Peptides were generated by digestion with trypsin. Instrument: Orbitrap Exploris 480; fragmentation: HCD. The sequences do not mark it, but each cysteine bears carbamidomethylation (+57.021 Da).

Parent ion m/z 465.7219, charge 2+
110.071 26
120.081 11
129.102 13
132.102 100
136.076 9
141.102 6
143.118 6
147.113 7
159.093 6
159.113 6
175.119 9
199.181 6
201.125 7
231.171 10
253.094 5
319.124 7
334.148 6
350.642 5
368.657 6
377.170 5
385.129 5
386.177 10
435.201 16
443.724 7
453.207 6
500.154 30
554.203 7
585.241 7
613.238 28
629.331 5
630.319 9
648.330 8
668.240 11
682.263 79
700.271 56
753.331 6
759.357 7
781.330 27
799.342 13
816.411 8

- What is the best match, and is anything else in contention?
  {"SCHDLSVL": "confident, 99%"}

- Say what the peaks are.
  y1	132.102
y2	231.171
b3	385.129
b4	500.154
b5	613.238
b6	700.271
b6²⁺	350.642
b7	799.342
b6-H2O	682.263
b7-H2O	781.330
internal LS	201.125
internal HD	253.094
internal HDLS	453.207
Imm-H	110.071

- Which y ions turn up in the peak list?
  y1 and y2.

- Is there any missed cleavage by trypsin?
  The peptide contains none.

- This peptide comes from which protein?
  GTP-binding protein REM 2 (Rem2, Q8VEL9), residues 334 to 341; it is shared, with other genes numbering 2.